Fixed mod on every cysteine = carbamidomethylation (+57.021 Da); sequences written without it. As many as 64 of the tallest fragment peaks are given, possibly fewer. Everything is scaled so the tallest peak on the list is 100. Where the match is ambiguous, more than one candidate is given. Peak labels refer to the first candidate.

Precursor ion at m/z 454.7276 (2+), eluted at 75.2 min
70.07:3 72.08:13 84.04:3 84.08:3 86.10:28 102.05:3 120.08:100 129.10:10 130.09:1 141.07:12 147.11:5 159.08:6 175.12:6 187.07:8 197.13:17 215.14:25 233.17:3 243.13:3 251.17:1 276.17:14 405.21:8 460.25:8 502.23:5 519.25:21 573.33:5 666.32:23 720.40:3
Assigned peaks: 175.12 -> y1 | 276.17 -> y2 | 405.21 -> y3 | 519.25 -> y4 | 666.32 -> y5 | 243.13 -> b2 | 502.23 -> y4-NH3 | 102.05 -> a1 | 215.14 -> a2 | 84.04 -> immonium E-H2O | 86.10 -> immonium L/I | 120.08 -> immonium F
Plausible peptides:
1) ELFNETR (near certain)
Mods: none
Monoisotopic mass: 907.4399 Da
Matched intensity: 70%
Bonds covered: 5 of 6
Residues whose order the peaks leave open: E1-L2

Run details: Origin (species): Pseudomonas putida KT2440. Experimental condition: strain: PaW85 (KT2440 isogenic); material: whole cells; genotype: truA deletion; medium: M9 glucose + casamino acids; time: mid-log phase. Protein cleavage by trypsin. Instrument for these spectra: LTQ Orbitrap XL.